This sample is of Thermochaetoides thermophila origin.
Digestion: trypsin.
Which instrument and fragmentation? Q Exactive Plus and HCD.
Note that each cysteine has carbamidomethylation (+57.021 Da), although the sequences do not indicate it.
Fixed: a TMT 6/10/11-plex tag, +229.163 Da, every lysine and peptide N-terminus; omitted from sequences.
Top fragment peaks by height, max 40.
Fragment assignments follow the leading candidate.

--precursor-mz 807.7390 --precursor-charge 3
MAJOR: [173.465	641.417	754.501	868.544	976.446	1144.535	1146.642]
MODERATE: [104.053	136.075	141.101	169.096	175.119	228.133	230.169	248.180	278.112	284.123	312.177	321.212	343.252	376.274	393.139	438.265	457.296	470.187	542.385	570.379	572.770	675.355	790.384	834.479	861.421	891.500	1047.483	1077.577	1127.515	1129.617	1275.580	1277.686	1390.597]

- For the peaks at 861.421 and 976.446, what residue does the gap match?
  The interval measures 115.025 and matches aspartate (D), residue mass 115.027.

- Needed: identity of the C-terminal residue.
  R, arginine.

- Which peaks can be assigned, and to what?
  y1 +R at 175.12 | y2 +H at 312.18 | y5 +SYL at 675.36 | y6 +D at 790.38 | y7 +A at 861.42 | y8 +D at 976.45 | y9 +A at 1047.48 | y10 +P at 1144.54 | y10^2 at 572.77 | y11 +M at 1275.58 | y12 +D at 1390.60 | b1 +I at 343.25 | b2 +N at 457.30 | b3 +L at 570.38 | b4 +A at 641.42 | b5 +I at 754.50 | b6 +N at 868.54 | b8 +YD at 1146.64 | y10-17 at 1127.52 | a3 at 542.39 | internal PA-28 at 141.10 | internal PA at 169.10 | internal NL at 228.13 | internal NY at 278.11 | internal PAD at 284.12 | internal NYD at 393.14 | internal PADAD at 470.19 | imm(M) at 104.05 | imm(Y) at 136.08 | tag ion at 230.17

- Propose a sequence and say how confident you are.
  INLAINYDMPADADSYLHR (near certain)

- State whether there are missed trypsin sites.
  Zero missed sites.

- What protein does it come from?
  ATP-dependent RNA helicase SUB2 (CTHT_0012740, G0S189, Chaetomium thermophilum), residues 363 to 381.

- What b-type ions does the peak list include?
  b1, b2, b3, b4, b5, b6 and b8.